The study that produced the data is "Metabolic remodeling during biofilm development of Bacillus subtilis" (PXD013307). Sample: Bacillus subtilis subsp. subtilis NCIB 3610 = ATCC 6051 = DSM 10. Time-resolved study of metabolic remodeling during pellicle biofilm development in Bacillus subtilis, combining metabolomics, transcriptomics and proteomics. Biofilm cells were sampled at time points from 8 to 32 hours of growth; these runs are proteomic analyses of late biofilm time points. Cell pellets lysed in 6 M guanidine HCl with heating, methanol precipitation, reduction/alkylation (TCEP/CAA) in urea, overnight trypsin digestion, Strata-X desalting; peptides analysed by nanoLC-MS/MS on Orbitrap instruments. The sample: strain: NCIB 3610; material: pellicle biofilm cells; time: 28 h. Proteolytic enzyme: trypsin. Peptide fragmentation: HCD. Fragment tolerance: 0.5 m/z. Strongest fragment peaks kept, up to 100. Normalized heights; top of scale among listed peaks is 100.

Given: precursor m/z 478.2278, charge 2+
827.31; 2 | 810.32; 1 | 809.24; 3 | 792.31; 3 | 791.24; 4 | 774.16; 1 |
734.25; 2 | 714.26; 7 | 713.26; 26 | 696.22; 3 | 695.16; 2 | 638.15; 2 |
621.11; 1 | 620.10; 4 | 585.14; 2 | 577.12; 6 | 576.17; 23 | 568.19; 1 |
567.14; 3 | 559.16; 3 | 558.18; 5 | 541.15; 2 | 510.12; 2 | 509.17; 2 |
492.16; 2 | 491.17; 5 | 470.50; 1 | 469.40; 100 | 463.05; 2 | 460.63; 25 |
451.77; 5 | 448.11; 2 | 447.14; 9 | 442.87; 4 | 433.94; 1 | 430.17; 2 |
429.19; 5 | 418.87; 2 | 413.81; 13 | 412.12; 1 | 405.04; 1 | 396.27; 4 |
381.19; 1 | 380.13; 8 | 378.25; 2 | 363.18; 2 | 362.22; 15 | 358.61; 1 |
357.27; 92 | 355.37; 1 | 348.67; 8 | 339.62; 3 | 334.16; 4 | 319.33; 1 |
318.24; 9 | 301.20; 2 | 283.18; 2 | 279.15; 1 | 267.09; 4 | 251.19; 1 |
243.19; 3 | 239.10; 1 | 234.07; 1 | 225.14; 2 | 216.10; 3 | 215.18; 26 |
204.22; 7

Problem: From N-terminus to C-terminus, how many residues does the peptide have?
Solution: Residue count: 8.

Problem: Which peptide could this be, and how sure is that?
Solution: EIHEENGK (99%)

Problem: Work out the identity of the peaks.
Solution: p-H2O^2 (469.40) | y(6)^2 (357.27) | y(6) (713.26) | a(2) or y(4)-H2O^2 (215.18) | y(5) (576.17) | b(3)-H2O (362.22) | y(7)^2 (413.81) | y(4) (447.14) | y(3) (318.24) | b(3) (380.13) | y(6) 13C (714.26) | y(2) (204.22) | y(5) 13C (577.12) | b(4)-H2O (491.17) | y(5)-H2O (558.18) | y(4)-H2O (429.19) | b(7)-H2O (791.24) | y(6)-NH3 (696.22) | b(2) (243.19) | b(6)-H2O (734.25) | b(4) (509.17) | y(4) 13C (448.11) | b(4)-H2O 13C (492.16) | b(3)-H2O 13C (363.18) | b(3) 13C (381.19)

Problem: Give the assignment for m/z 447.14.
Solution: m/z 447.14 is y(4): the last 4 residues (ENGK), charge 1+.

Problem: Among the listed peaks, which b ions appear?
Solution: b2, b3 and b4.

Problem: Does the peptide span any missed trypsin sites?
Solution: Missed sites: 0.

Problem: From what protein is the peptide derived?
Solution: Thioredoxin reductase (trxB, P80880), residues 206 to 213.